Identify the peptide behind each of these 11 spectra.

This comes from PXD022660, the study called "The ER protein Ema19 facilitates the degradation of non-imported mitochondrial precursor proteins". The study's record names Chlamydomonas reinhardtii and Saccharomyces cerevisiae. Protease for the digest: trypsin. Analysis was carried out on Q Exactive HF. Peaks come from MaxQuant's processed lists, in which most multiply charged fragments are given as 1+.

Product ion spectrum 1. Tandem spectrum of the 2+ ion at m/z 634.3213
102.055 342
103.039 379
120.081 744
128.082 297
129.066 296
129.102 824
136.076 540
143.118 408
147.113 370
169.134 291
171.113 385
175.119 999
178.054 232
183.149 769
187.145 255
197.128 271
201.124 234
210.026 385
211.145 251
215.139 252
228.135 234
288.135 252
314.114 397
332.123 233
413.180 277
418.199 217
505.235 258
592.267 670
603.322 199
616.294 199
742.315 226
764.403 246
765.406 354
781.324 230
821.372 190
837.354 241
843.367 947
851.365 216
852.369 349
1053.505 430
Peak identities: {"129.102": "y1-H2O", "136.076": "imm(Y)", "147.113": "y1", "187.145": "a2", "197.128": "b2-H2O", "201.124": "y2-NH3", "215.139": "b2", "413.180": "y7-H2O²⁺", "742.315": "y6", "843.367": "y7", "1053.505": "y9"}
Leading candidate: LTPITYSC(+57.02)NAK, probable
Modifications: carbamidomethylation on C8
Taxon: Saccharomyces cerevisiae
Observed mass: 1266.628 Da

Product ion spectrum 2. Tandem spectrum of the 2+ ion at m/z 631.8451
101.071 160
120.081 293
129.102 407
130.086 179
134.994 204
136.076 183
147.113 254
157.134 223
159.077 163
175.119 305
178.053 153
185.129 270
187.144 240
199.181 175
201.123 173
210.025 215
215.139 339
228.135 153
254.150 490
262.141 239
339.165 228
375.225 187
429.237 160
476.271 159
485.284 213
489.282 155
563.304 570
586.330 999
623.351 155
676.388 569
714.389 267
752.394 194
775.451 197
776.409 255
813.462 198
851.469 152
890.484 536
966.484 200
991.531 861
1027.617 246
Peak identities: {"129.102": "y1-H2O", "130.086": "y1-NH3", "147.113": "y1", "159.077": "b2", "254.150": "b3-H2O", "262.141": "y2", "375.225": "y3", "429.237": "int(ITDV)", "476.271": "y4", "563.304": "y5", "676.388": "y6", "775.451": "y7", "890.484": "y8", "991.531": "y9"}
Leading candidate: GTITDVISTIDK, secure
Modifications: none
Taxon: Saccharomyces cerevisiae
Observed mass: 1261.676 Da

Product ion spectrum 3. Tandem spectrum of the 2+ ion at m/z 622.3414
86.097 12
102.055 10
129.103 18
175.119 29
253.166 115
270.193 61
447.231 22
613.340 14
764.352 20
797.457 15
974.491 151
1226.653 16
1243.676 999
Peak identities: {"86.097": "imm(L/I)", "102.055": "imm(E)", "175.119": "y1", "253.166": "b2-NH3", "270.193": "b2", "447.231": "y4", "613.340": "precursor-H2O²⁺", "764.352": "y7", "797.457": "b7", "974.491": "y9", "1243.676": "precursor"}
Leading candidate: LRPITSEQGSR, probable
Modifications: none
Taxon: Saccharomyces cerevisiae
Observed mass: 1242.668 Da

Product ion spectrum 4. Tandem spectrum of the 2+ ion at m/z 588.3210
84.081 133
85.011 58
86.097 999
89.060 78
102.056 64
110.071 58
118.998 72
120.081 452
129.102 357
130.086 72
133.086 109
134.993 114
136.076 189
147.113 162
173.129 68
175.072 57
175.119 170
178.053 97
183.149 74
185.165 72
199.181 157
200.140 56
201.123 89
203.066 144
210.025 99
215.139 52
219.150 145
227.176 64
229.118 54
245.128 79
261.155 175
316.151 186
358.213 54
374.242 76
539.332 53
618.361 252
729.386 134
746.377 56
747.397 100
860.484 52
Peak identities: {"84.081": "imm(K-NH3)", "86.097": "imm(L/I)", "102.056": "imm(E)", "120.081": "imm(F)", "129.102": "y1-H2O", "130.086": "y1-NH3", "147.113": "y1", "175.072": "a2", "199.181": "int(LI-CO)", "201.123": "int(DL-CO)", "203.066": "b2", "227.176": "int(LI)", "229.118": "int(DL)", "245.128": "int(PF)", "261.155": "y2", "316.151": "b3", "358.213": "int(PFL)", "374.242": "y3", "618.361": "y5", "729.386": "y6-H2O", "747.397": "y6", "860.484": "y7"}
Leading candidate: SDLIEPFLNK, secure
Modifications: none
Taxon: Saccharomyces cerevisiae
Observed mass: 1174.627 Da

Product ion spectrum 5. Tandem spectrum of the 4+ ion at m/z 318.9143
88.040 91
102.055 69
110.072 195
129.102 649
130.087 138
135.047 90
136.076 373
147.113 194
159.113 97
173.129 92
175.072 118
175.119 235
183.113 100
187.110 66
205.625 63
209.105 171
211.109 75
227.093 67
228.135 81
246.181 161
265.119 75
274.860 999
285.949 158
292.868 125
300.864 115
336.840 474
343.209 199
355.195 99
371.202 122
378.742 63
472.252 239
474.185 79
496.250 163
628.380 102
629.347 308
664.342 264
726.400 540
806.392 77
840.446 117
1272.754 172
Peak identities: {"88.040": "imm(D)", "110.072": "imm(H)", "129.102": "y1-H2O", "130.087": "y1-NH3", "147.113": "y1", "187.110": "a2", "496.250": "y4", "664.342": "y6"}
Leading candidate: VDSVAHPAPHDK, probable
Modifications: none
Taxon: Saccharomyces cerevisiae
Observed mass: 1271.628 Da

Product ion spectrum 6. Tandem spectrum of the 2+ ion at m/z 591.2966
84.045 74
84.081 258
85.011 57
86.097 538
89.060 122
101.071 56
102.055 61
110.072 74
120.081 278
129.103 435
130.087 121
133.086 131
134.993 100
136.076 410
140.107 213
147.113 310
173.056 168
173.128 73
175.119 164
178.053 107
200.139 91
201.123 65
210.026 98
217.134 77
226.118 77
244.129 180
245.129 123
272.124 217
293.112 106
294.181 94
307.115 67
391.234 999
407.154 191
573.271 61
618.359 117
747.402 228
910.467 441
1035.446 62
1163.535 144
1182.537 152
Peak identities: {"84.045": "imm(E-H2O)", "84.081": "imm(K-NH3)", "86.097": "imm(L/I)", "102.055": "imm(E)", "120.081": "imm(F)", "129.103": "y1-H2O", "130.087": "y1-NH3", "136.076": "imm(Y)", "147.113": "y1", "173.056": "b2", "217.134": "int(PF-CO)", "244.129": "a3", "245.129": "int(PF)", "272.124": "b3", "293.112": "int(YE)", "294.181": "y2", "391.234": "y3", "407.154": "int(YEN)", "618.359": "y5", "747.402": "y6", "910.467": "y7"}
Leading candidate: DGVYENIPFK, secure
Modifications: none
Taxon: Saccharomyces cerevisiae
Observed mass: 1180.579 Da

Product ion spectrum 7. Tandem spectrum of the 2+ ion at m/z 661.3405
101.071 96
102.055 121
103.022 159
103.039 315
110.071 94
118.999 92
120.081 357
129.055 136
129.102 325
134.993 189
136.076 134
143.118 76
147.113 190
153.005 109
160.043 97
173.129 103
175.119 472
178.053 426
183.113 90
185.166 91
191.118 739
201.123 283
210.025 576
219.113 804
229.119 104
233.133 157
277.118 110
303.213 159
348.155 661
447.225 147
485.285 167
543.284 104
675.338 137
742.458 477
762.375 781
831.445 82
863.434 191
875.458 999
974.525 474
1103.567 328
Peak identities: {"102.055": "imm(E)", "120.081": "imm(F)", "173.129": "int(LS-CO)", "175.119": "y1", "183.113": "int(LS-H2O)", "191.118": "a2", "201.123": "int(LS)", "219.113": "b2", "229.119": "int(EV)", "277.118": "int(FE)", "303.213": "y2", "348.155": "b3", "447.225": "b4", "543.284": "y4-H2O", "675.338": "y5", "762.375": "y6", "875.458": "y7", "974.525": "y8", "1103.567": "y9"}
Leading candidate: AFEVLSNEEKR, secure
Modifications: none
Taxon: Saccharomyces cerevisiae
Observed mass: 1320.666 Da

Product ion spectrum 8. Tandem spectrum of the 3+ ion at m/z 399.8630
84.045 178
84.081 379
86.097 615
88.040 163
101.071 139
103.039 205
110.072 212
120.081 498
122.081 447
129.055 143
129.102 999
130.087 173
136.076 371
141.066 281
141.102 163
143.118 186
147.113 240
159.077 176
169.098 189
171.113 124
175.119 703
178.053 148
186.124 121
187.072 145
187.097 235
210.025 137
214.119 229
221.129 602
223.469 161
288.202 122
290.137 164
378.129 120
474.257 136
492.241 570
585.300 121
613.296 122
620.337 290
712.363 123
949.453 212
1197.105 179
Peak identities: {"84.081": "imm(K-NH3)", "88.040": "imm(D)", "120.081": "imm(F)", "175.119": "y1", "187.097": "y3-H2O²⁺", "221.129": "a2", "378.129": "int(FDD)", "492.241": "y4", "620.337": "y5", "949.453": "y8"}
Leading candidate: TFDDVKTTDR, probable
Modifications: none
Taxon: Saccharomyces cerevisiae
Observed mass: 1196.567 Da

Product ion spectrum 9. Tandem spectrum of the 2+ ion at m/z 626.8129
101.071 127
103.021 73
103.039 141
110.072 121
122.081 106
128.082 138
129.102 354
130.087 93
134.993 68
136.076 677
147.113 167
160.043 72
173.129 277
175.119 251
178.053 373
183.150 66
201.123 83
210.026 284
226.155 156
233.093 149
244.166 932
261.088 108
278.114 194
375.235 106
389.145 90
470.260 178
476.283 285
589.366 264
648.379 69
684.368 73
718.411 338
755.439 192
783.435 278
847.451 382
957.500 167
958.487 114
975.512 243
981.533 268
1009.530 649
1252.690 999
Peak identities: {"101.071": "imm(Q)", "136.076": "imm(Y)", "175.119": "y1", "261.088": "b2-NH3", "278.114": "b2", "375.235": "y3", "389.145": "b3-NH3", "476.283": "y4", "589.366": "y5", "718.411": "y6", "847.451": "y7", "957.500": "y8-H2O", "958.487": "y8-NH3", "975.512": "y8"}
Leading candidate: YNQEELTTVR, secure
Modifications: none
Taxon: Saccharomyces cerevisiae
Observed mass: 1251.611 Da

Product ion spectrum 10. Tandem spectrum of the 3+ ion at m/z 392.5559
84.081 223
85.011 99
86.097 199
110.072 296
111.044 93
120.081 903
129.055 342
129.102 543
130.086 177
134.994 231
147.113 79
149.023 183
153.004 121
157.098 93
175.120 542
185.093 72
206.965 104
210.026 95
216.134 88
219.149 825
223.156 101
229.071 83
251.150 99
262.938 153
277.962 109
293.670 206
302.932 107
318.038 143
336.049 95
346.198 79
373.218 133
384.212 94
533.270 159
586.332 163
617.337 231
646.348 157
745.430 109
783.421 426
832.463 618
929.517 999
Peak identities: {"84.081": "imm(K-NH3)", "120.081": "imm(F)", "157.098": "int(PS-CO)", "175.120": "y1", "185.093": "int(PS)", "216.134": "int(SK)", "219.149": "a2", "373.218": "y6²⁺", "617.337": "y5", "745.430": "y6", "832.463": "y7", "929.517": "y8"}
Leading candidate: FVPSKNEAKR, secure
Modifications: none
Taxon: Saccharomyces cerevisiae
Observed mass: 1174.646 Da

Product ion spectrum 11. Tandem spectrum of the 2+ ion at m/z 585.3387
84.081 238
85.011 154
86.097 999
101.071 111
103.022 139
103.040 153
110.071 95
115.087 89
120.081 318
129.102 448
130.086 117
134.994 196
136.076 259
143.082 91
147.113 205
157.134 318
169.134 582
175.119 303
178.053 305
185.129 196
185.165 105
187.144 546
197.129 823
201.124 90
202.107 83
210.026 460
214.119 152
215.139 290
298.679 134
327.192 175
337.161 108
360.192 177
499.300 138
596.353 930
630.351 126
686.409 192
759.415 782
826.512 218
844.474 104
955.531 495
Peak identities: {"86.097": "imm(L/I)", "101.071": "imm(Q)", "136.076": "imm(Y)", "175.119": "y1", "187.144": "a2", "197.129": "b2-H2O", "215.139": "b2", "298.679": "y5²⁺", "360.192": "int(PVY)", "499.300": "y4", "596.353": "y5", "759.415": "y6", "955.531": "y8"}
Leading candidate: TIPVYPPVQR, secure
Modifications: none
Taxon: Saccharomyces cerevisiae
Observed mass: 1168.663 Da